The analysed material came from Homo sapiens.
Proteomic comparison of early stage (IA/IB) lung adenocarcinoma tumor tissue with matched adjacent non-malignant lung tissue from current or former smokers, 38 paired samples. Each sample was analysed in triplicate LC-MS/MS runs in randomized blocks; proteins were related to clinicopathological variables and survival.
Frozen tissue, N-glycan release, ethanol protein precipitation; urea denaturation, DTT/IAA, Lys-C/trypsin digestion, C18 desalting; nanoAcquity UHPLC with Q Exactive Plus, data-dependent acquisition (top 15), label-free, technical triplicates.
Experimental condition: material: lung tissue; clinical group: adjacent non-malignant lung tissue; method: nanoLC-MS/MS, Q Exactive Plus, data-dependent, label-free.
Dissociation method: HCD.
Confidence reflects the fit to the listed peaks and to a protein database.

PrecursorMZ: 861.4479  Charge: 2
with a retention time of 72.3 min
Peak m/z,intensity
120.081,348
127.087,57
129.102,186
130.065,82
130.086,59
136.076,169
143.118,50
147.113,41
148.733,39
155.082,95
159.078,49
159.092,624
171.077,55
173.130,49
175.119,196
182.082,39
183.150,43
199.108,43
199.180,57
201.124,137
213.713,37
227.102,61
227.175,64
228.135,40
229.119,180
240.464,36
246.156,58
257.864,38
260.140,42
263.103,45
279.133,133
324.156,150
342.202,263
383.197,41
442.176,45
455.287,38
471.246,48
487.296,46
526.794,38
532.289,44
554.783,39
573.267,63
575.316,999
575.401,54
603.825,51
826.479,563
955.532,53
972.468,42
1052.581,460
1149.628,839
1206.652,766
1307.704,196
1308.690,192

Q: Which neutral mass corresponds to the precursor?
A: 1720.881 Da, where the mass equals 2 times (m/z − 1.00728).

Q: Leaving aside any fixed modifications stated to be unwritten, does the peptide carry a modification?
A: Yes, it is modified: deamidation on N2.

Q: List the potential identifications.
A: LN[Deamidated]WTGPPEPIEAAVAR, probability 99%

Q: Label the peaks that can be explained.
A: 127.087 is int. GP-CO, 155.082 is int. GP, 159.078 is int. TG, 159.092 is W immonium, 175.119 is y1, 199.108 is int. PE-CO, 201.124 is a2, 227.102 is int. PE, 229.119 is b2, 246.156 is y2, 324.156 is int. PPE, 487.296 is y5, 526.794 is y10(2+), 573.267 is b5, 575.316 is y11(2+), 603.825 is y12(2+), 826.479 is y8, 955.532 is y9, 1052.581 is y10, 1149.628 is y11, 1206.652 is y12, 1307.704 is y13

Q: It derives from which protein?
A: Lactotransferrin (LTF, P02788), residues 155 to 170.

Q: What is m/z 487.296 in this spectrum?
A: Identity of m/z 487.296: y5 - the last 5 residues (AAVAR), charge 1+.